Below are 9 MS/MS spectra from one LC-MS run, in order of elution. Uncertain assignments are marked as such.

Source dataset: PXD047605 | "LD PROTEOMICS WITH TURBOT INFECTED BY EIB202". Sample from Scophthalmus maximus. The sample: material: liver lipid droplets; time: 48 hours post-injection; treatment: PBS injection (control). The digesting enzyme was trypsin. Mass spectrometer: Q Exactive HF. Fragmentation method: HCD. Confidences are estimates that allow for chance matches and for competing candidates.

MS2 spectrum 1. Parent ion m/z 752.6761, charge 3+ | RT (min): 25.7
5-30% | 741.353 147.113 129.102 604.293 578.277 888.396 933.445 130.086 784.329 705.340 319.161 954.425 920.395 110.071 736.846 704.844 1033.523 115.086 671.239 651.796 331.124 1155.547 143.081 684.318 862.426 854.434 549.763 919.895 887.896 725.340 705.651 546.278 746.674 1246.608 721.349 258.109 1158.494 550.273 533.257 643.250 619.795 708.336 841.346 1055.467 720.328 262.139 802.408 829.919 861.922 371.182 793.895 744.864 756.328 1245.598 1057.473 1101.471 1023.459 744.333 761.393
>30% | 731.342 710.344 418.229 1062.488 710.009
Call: AADM[+15.9949]EHLGIM[+31.9898]GPMIHADVGDK - low; or AADM[+15.9949]EHLGIMGPM[+31.9898]IHADVGDK - very low
Same sequence; the site is what is uncertain.
Observed mass: 2255.006 Da
Labelled peaks for the leading candidate:
110.071,imm(H)
115.086,a(2)
129.102,y(1)-18
130.086,y(1)-17
143.081,b(2)
147.113,y(1)
258.109,b(3)
262.139,y(2)
319.161,y(3)
371.182,y(7)(2+)
418.229,y(4)
533.257,y(5)
604.293,y(6)
643.250,a(6)
651.796,y(12)(2+)
671.239,b(6)
708.336,y(13)(2+)
720.328,b(7)-64
731.342,precursor-64(3+)
736.846,y(14)(2+)
741.353,y(7)
746.674,precursor-18(3+)
784.329,b(7)
841.346,b(8)
854.434,y(8)
861.922,y(16)(2+)
862.426,y(16)(2+) 13C
919.895,b(17)(2+)
920.395,b(17)(2+) 13C
954.425,b(9)
1055.467,b(20)(2+)
1057.473,y(19)(2+)

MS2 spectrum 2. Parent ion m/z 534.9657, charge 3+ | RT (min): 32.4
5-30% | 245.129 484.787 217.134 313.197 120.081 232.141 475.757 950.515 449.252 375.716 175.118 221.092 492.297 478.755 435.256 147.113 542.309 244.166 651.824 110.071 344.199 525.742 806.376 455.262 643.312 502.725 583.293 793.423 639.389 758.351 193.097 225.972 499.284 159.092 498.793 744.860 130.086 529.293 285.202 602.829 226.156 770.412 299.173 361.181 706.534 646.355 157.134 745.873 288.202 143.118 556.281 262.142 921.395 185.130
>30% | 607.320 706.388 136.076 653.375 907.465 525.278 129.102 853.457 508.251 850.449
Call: [+57.0215]-RVPDKPFVVFEGR - medium
Observed mass: 1601.875 Da
Labelled peaks:
120.081,imm(F)
175.118,y(1)
217.134,int PF-28
226.156,int KP
232.141,y(2)
245.129,int PF
285.202,a(2)
313.197,b(2)
344.199,int PFV
361.181,y(3)
375.716,b(6)(2+)
449.252,b(7)(2+)
475.757,y(8)(2+)
498.793,b(8)(2+)
508.251,y(4)
525.278,b(4)
529.293,precursor-17(3+)
607.320,y(5)
653.375,b(5)
706.388,y(6)
853.457,y(7)
950.515,y(8)

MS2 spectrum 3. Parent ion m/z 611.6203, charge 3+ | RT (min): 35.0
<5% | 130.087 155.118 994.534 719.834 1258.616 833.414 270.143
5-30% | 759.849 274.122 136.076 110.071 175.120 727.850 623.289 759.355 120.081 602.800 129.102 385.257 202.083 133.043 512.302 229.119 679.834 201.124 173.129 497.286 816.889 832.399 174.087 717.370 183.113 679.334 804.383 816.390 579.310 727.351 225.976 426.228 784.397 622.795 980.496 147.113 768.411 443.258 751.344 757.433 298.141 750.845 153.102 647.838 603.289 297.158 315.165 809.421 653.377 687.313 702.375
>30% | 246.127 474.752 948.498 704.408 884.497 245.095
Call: NSIC[+57.0215]IFEHN[+0.9840]M[+15.9949]GQPLR - high
PTMs: carbamidomethylation on C4, deamidation on N9 and oxidation on M10 | Intensity explained: 25% | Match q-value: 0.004 | Observed mass: 1831.839 Da
Labelled peaks:
110.071,imm(H)
120.081,imm(F)
133.043,imm(C(cam))
174.087,a(2)
175.120,y(1)
202.083,b(2)
297.158,b(3)-18
298.141,b(3)-17
315.165,b(3)
385.257,y(3)
623.289,y(10)(2+)
653.377,y(6)-64
679.834,y(11)(2+)
717.370,y(6)
727.850,y(12)-64(2+)
750.845,y(12)-18(2+)
751.344,y(12)-17(2+)
759.849,y(12)(2+)
816.390,y(13)(2+)
816.889,y(13)(2+) 13C
832.399,y(7)

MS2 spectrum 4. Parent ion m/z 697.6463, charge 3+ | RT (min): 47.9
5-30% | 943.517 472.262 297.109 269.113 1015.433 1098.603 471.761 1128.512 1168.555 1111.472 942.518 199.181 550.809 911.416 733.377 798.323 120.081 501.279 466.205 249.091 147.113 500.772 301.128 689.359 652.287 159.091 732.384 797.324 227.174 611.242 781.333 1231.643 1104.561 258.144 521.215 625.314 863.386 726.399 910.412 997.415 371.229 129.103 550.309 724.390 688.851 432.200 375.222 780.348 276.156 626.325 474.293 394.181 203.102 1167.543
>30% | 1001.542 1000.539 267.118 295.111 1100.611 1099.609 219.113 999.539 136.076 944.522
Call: [+57.0215]-HGDVWQTVC[+57.0215]DSDWTLSK - very low; or H[+57.0215]GDVWQTVC[+57.0215]DSDWTLSK - very low
Same sequence; the site is what is uncertain.
Observed mass: 2089.917 Da
Labelled peaks for the leading candidate:
129.103,y(1)-18
147.113,y(1)
159.091,imm(W)
432.200,b(7)-18(2+)
466.205,b(4)
652.287,b(5)
780.348,b(6)
863.386,b(7)-18
911.416,y(15)-18(2+)
1111.472,y(9)

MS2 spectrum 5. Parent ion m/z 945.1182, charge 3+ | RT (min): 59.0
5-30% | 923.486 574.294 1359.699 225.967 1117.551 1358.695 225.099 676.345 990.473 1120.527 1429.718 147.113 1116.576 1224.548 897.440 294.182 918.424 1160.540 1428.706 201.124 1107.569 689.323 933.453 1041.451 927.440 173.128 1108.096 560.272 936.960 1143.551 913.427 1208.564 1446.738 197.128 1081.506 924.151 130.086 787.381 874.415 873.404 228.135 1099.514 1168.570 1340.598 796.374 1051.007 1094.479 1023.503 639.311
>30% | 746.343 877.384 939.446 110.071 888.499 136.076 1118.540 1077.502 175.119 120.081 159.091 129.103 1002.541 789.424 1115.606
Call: RLDYQLVNINESYM[+15.9949]SLMGDNGEVR picked at isotope +1 - medium; or RLDYQLVNIN[+0.9840]ESYM[+15.9949]SLMGDNGEVR - very low
A deamidated peptide is hard to tell from a heavier isotope of the unmodified one.
Observed mass: 2832.333 Da (M+1 peak)
Labelled peaks for the leading candidate:
136.076,imm(Y)
175.119,y(1)
574.294,y(5)
676.345,b(5)
689.323,y(6)
746.343,y(7)
789.424,b(6)
877.384,y(8)
888.499,b(7)
913.427,b(15)-17(2+)
990.473,y(9)
1002.541,b(8)
1077.502,y(10)
1115.606,b(9)
1160.540,y(11)-64
1224.548,y(11)
1358.695,b(11)
1359.699,b(11) 13C
1428.706,b(12)-17
1429.718,b(12)-17 13C

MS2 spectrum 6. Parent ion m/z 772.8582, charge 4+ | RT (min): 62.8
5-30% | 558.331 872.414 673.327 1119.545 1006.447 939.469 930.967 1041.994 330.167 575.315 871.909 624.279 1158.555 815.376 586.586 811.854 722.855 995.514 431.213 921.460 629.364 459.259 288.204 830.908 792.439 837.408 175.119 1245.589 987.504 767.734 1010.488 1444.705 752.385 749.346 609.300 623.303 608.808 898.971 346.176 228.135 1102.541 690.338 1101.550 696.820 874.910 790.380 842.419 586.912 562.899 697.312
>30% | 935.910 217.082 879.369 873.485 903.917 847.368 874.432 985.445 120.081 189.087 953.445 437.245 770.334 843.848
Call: SELTGNFEQLVIAM[+15.9949]MM[+31.9898]SPSHFDASELR - low; or SELTGNFEQLVIAM[+15.9949]M[+31.9898]MSPSHFDASELR - very low; or SELTGNFEQLVIAMM[+31.9898]M[+15.9949]SPSHFDASELR - very low
Same sequence; the site is what is uncertain.
Observed mass: 3087.404 Da
Labelled peaks for the leading candidate:
120.081,imm(F)
175.119,y(1)
189.087,a(2)
217.082,b(2)
288.204,y(2)
330.167,b(3)
431.213,b(4)
562.899,y(14)(3+)
575.315,y(5)
586.586,y(15)(3+)
623.303,y(11)(2+)
624.279,y(16)(3+)
690.338,y(6)
749.346,b(7)
770.334,y(13)(2+)
811.854,y(14)-64(2+)
837.408,y(7)
843.848,y(14)(2+)
847.368,y(15)-64(2+)
879.369,y(15)(2+)
903.917,y(16)-64(2+)
935.910,y(16)(2+)
953.445,y(17)-64(2+)
985.445,y(17)(2+)
1006.447,b(9)
1041.994,y(18)(2+)
1119.545,b(10)
1158.555,y(10)
1245.589,y(11)

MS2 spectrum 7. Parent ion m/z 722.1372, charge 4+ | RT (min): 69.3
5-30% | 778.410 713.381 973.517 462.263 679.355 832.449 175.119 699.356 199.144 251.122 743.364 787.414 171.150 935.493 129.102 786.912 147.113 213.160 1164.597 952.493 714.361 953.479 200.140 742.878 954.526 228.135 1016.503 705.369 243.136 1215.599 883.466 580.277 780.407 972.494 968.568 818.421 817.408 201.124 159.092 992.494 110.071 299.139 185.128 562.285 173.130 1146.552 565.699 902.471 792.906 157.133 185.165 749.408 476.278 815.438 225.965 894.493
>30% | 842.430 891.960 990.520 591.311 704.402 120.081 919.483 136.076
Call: no peptide assigned
Observed mass: 2884.520 Da

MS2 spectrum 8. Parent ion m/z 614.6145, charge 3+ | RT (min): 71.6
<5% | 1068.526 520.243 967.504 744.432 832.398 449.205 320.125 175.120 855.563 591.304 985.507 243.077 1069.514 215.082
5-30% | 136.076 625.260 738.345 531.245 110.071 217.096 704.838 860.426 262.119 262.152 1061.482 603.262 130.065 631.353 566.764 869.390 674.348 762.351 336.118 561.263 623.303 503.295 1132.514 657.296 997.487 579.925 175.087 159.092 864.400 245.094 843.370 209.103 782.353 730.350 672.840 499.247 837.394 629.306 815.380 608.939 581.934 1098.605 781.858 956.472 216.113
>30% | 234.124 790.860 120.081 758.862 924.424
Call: NFGDYLAHWLSM[+15.9949]ESR - high
PTMs: oxidation on M12 | Intensity explained: 67% | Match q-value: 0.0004 | Observed mass: 1840.822 Da | Peptide ends: one end was not made by the enzyme
Labelled peaks:
110.071,imm(H)
120.081,imm(F)
136.076,imm(Y)
159.092,imm(W)
175.120,y(1)
209.103,int AH
234.124,a(2)
245.094,b(2)-17
262.119,b(2)
262.152,y(2)
320.125,int FGD
336.118,int GDY
449.205,int GDYL
499.247,y(8)-64(2+)
531.245,y(8)(2+)
561.263,y(5)-64
566.764,y(9)(2+)
591.304,y(10)-64(2+)
608.939,precursor-17(3+)
623.303,y(10)(2+)
625.260,y(5)
672.840,y(11)-64(2+)
674.348,y(6)-64
704.838,y(11)(2+)
730.350,y(12)-64(2+)
738.345,y(6)
762.351,y(12)(2+)
781.858,y(13)-18(2+)
782.353,y(13)-17(2+)
832.398,y(14)-64(2+)
860.426,y(7)-64
864.400,y(14)(2+)
924.424,y(7)
997.487,y(8)-64
1061.482,y(8)
1068.526,y(9)-64
1132.514,y(9)

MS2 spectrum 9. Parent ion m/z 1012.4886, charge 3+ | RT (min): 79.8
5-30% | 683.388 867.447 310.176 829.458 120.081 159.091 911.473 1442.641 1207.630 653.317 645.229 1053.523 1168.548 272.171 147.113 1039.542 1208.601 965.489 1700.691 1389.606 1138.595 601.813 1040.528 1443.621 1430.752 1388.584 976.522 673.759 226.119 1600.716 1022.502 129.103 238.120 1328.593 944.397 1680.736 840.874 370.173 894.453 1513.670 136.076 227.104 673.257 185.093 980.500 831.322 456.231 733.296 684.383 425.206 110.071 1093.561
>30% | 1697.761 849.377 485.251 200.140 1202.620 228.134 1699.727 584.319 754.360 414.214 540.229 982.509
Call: [+57.0215]-GLWAVVNNAGVSIPSANC[+57.0215]DWLTIDDYK - medium
Observed mass: 3034.444 Da
Labelled peaks:
129.103,y(1)-18
136.076,imm(Y)
147.113,y(1)
159.091,imm(W)
185.093,int PS
200.140,a(2)
228.134,b(2)
310.176,y(2)
370.173,int PSAN
414.214,b(3)
425.206,y(3)
485.251,b(4)
540.229,y(4)
584.319,b(5)
645.229,int PSANC[+57.0215]D
653.317,y(5)
683.388,b(6)
754.360,y(6)
840.874,y(14)-17(2+)
849.377,y(14)(2+)
867.447,y(7)
894.453,b(8)-17
911.473,b(8)
965.489,b(9)-17
982.509,b(9)
1022.502,b(10)-17
1039.542,b(10)
1053.523,y(8)
1138.595,b(11)
1168.548,y(9)
1207.630,b(12)-18
1208.601,b(12)-17
1328.593,y(10)
1442.641,y(11)
1513.670,y(12)
1600.716,y(13)
1680.736,y(14)-17
1697.761,y(14)